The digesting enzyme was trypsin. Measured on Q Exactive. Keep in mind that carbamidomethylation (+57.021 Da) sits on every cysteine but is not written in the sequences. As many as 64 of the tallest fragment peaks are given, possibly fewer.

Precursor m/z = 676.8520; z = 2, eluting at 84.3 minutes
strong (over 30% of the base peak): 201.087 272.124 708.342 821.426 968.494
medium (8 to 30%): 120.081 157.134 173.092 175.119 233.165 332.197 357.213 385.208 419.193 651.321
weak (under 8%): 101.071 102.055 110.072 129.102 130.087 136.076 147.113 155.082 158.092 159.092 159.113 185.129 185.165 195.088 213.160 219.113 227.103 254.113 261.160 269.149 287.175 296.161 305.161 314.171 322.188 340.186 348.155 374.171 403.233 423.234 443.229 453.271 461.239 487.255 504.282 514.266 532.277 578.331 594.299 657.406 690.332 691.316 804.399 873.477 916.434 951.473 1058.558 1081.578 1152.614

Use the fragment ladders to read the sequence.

With a charge of 2+, the precursor at m/z 676.8520 amounts to 1351.689 Da as a neutral molecule.

y ladder, starting at 19.018 for water plus a proton, read from the C-terminus:
y1 175.119: +156.101 = R
y2 322.188: +147.069 = F
y3 423.234: +101.046 = T
y5 594.299: +171.065 = maybe G + N; order not shown
y6 651.321: +57.022 = G
y7 708.342: +57.021 = G
y8 821.426: +113.084 = L/I
y9 968.494: +147.068 = F
y10 1081.578: +113.084 = L/I
y11 1152.614: +71.036 = A
Difference between MH+ and the last y ion: 200.08 = maybe A + E; order not shown

b ions, from the N-terminus, starting at a proton (1.007):
b2 201.087: +200.080 = maybe A + E; order not shown
b3 272.124: +71.037 = A
b4 385.208: +113.084 = L/I
b5 532.277: +147.069 = F

Together the steps give <gap 200.080>ALFLGG<gap 171.065>TFR, with each open stretch written as its mass. Read L as L or I.

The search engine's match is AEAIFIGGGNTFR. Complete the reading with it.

200.080: AE, 200.080 by calculation
171.065: GN, 171.064 by calculation
Its calculated mass is 1351.688 Da, and the precursor gives 1351.689.

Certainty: confident
What each peak is:
ion	m/z
Imm-E	102.055
Imm-F	120.081
int AI-CO	157.134
y1-NH3	158.092
a2	173.092
y1	175.119
int AI	185.129
b2	201.087
int IF-CO	233.165
b3-H2O	254.113
int IF	261.160
b3	272.124
int EAI-H2O	296.161
y2-NH3	305.161
int EAI	314.171
y2	322.188
int AIF	332.197
a4	357.213
b4	385.208
y3	423.234
int EAIF	461.239
a5	504.282
b5-H2O	514.266
b5	532.277
y5	594.299
y6	651.321
y7-H2O	690.332
y7-NH3	691.316
y7	708.342
y8-NH3	804.399
y8	821.426
y9-NH3	951.473
y9	968.494
y10	1081.578
y11	1152.614